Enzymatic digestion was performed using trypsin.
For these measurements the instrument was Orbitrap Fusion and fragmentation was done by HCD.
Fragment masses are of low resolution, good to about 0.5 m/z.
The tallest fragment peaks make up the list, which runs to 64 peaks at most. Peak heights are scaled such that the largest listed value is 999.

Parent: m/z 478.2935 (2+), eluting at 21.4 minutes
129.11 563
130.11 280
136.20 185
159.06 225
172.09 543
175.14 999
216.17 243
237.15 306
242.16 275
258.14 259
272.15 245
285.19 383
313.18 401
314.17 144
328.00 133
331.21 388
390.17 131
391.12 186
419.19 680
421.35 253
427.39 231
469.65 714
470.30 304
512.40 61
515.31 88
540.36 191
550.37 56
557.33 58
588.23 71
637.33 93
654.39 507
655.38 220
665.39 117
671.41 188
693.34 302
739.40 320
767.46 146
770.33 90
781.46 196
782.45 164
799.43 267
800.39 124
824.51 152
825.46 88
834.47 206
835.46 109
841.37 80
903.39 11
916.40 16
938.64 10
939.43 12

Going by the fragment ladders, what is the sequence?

The precursor at m/z 478.2935, charge 2+, has a neutral mass of 954.572 Da.

y series, C-terminal end first, starting from the mass of water plus a proton (19.018):
y1 175.14: +156.12 = R
y2 331.21: +156.07 = R
y4 557.33: +226.12 = a gap (could be E + P, or L/I + L/I, in either order)
y5 671.41: +114.08 = N
Subtracting the last y ion from MH+: 284.17 = a gap (could be F + H, or H + M(+15.99), or K/Q + R, in either order)

Start at 1.007 (a proton) and follow the b series from the N-terminus:
b2 172.09: +171.08 = a gap (could be G + N, in either order)
b3 285.19: +113.10 = L/I
b5 512.40: +227.21 = a gap (could be A + R, or K/Q + V, or L/I + N, in either order)
b7 781.46: +269.06 = a gap (could be L/I + R, in either order)
Last b ion to whole peptide (MH+, less water): 156.11 = R

Given the precursor mass, the b ion at 512.40 and the y ion at 557.33 break bonds that are 113.14 apart: L/I
Given the precursor mass, the b ion at 512.40 and the y ion at 331.21 break bonds that are 112.98 apart: L/I

Sequence with mass gaps: <gap 171.08>LNLLRR. L = Leu or Ile.

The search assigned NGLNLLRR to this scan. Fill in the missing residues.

171.08 Da is NG, whose residues add up to 171.064.
Its calculated mass is 954.572 Da, and the precursor gives 954.572.

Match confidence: confident
What each peak is:
| m/z | ion |
|---|---|
| 175.14 | y1 |
| 469.65 | p-H2O²⁺ |
| 172.09 | b2 |
| 654.39 | y5-NH3 |
| 313.18 | y2-H2O |
| 331.21 | y2 |
| 285.19 | b3 |
| 421.35 | y7²⁺ |
| 655.38 | y5-NH3+i |
| 781.46 | b7 |
| 540.36 | y4-NH3 |
| 671.41 | y5 |
| 824.51 | y7-NH3 |
| 767.46 | y6-NH3 |
| 825.46 | y7-NH3+i |
| 512.40 | b5 |
| 557.33 | y4 |